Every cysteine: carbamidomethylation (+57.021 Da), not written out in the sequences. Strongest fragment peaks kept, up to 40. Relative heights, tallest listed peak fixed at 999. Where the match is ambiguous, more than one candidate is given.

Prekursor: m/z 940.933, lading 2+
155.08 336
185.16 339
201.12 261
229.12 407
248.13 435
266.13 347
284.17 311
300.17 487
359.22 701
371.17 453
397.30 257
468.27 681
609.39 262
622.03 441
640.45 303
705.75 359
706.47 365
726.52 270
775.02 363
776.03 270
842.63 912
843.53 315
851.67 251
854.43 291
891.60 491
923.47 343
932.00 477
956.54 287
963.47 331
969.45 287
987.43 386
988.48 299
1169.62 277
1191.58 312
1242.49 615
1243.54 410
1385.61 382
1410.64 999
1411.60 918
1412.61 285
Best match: K(+8)ETESEAEDNLDDLEK(+8)
Match confidence: 0.99
Molecular formula: C63[13C]12H121N15[15N]4O36
Intensity explained: 26%
Taxon: Homo sapiens
Observed mass: 1879.851 Da
Peak identities:
468.27 a4
932.00 parent-H2O²⁺
248.13 b2-H2O
1385.61 y12
266.13 b2
155.08 y1
284.17 y2
854.43 y7
969.45 y8
1169.62 y10
609.39 y5-H2O
397.30 y3

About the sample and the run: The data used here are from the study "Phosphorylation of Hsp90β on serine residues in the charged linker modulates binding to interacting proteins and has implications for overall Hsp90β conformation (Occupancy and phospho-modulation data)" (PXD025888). The sample was prepared from Homo sapiens. Instrument | Orbitrap Fusion. MS2 resolution: low (0.5 m/z tolerance).